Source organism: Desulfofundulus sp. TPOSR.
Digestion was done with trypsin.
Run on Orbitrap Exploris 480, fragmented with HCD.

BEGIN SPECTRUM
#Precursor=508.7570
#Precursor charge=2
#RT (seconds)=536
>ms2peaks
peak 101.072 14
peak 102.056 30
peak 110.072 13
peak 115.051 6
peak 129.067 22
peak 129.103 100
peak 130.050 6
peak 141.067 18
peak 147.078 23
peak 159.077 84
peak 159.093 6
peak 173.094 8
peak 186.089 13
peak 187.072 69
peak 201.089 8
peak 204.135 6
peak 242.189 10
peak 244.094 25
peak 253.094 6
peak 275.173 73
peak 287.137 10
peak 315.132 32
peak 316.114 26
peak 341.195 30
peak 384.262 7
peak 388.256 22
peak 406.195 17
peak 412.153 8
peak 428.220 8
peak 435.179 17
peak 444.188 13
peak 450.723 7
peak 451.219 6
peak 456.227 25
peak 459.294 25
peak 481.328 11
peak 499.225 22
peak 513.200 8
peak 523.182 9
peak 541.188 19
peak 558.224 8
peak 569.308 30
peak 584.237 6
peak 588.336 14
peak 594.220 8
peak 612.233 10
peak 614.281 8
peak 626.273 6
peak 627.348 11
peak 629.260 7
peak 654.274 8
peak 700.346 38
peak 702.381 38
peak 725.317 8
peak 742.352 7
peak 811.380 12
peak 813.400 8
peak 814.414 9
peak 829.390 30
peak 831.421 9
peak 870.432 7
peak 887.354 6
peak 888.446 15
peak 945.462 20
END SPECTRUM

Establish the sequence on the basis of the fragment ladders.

The precursor is at m/z 508.7570, its charge is 2+, and its neutral mass is 1015.499 Da.

Start at 19.018 (water plus a proton) and follow the y series from the C-terminus:
y(n) 147.078: +128.060 = perhaps Q, or A + G (order unknown)
y(n) 275.173: +128.095 = K
y(n) 388.256: +113.083 = L/I
y(n) 459.294: +71.038 = A
y(n) 588.336: +129.042 = E
y(n) 702.381: +114.045 = N
y(n) 831.421: +129.040 = E
y(n) 888.446: +57.025 = G
y(n) 945.462: +57.016 = G
From the final y ion to the whole peptide (MH+): 71.04 = A

Reading from the N-terminal end, the b series starts at a proton (1.007):
b(n) 129.067: +128.060 = perhaps Q, or A + G (order unknown)
b(n) 186.089: +57.022 = G
b(n) 315.132: +129.043 = E
b(n) 558.224: +243.092 = perhaps D + Q, or E + N, or G + W (order unknown)
b(n) 629.260: +71.036 = A
b(n) 870.432: +241.172 = perhaps K + L/I (order unknown)
Step from the last b ion to MH+ less water: 128.06 = perhaps Q, or A + G (order unknown)

So far the sequence reads AGGENEALK[128.060 Da], with masses in place of the unread parts. L = Leu or Ile.

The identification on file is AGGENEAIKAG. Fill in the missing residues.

AG accounts for the 128.060 gap (calc. 128.059).
Peptide mass: 1015.493 Da (calculated).

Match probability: 0.99
Fragment ions: 101.072 a2 | 102.056 Imm-E | 129.067 b2 | 147.078 y2 | 186.089 b3 | 244.094 int(GGE) | 275.173 y3 | 287.137 a4 | 315.132 b4 | 384.262 int(AIKA) | 388.256 y4 | 412.153 b5-NH3 | 459.294 y5 | 541.188 b6-NH3 | 558.224 b6 | 588.336 y6 | 612.233 b7-NH3 | 629.260 b7 | 702.381 y7 | 725.317 b8-NH3 | 813.400 y8-H2O | 831.421 y8 | 870.432 b9 | 888.446 y9 | 945.462 y10